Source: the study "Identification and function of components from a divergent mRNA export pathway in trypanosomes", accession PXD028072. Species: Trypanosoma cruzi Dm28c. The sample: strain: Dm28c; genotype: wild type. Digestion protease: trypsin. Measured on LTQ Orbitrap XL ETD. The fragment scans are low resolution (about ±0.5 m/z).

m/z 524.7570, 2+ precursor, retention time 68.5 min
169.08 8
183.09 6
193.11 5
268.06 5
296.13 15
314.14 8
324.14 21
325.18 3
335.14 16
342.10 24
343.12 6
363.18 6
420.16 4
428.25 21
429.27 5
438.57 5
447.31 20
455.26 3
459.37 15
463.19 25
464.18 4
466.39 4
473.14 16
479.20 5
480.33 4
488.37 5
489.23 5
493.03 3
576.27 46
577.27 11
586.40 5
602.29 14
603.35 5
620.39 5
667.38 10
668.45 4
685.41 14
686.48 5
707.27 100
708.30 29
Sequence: [+42.0106]-LWMLQC[+57.0215]R 0.80
Precursor neutral mass: 1047.499 Da
Assignments: {"335.14": "y(2) +C[+57.0215]R", "463.19": "y(3) +Q", "576.27": "y(4) +L", "707.27": "y(5) +M", "447.31": "y(6)++ +W", "342.10": "b(2) +[+42.0106]-LW", "473.14": "b(3) +M", "586.40": "b(4) +L", "324.14": "b(2)-H2O", "455.26": "b(3)-H2O", "314.14": "a(2)", "464.18": "y(3) iso1", "577.27": "y(4) iso1", "708.30": "y(5) iso1"}